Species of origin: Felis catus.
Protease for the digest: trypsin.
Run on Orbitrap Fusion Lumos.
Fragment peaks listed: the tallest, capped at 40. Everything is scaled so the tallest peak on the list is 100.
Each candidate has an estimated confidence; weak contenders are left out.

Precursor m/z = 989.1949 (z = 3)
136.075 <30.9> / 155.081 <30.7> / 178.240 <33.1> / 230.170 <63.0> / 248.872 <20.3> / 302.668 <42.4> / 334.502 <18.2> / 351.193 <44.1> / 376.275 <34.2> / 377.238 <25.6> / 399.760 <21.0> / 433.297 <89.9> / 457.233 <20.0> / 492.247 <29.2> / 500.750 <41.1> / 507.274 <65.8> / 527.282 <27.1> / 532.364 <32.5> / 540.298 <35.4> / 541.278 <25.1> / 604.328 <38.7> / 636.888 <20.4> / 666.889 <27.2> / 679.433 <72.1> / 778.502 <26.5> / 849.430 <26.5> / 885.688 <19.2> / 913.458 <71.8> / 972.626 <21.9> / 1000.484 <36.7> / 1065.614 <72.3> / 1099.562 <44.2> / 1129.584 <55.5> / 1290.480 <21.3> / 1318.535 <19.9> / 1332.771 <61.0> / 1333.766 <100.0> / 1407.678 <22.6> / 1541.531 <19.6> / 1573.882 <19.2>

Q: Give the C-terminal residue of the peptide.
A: K, that is, lysine.

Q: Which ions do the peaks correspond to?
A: y1 = 376.275, y2 = 433.297, y3 = 532.364, y4 = 679.433, y5 = 778.502, y8 = 1065.614, y11 = 1332.771, y11 2+ = 666.889, b3 = 507.274, b4 = 604.328, b7 = 913.458, b8 = 1000.484, b9 = 1099.562, internal GP = 155.081, immonium Y = 136.075, tag ion = 230.170

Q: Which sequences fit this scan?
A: (+229.16)-YGGPPPDSVYSGVQPGIGTEVFVGK(+229.16) (99%)

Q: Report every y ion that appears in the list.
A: y1, y2, y3, y4, y5, y8 and y11.

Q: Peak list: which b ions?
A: b3, b4, b7, b8 and b9.

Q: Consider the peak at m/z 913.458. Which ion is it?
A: The signal at m/z 913.458 is annotated b7: the first 7 residues (YGGPPPD), charge 1+.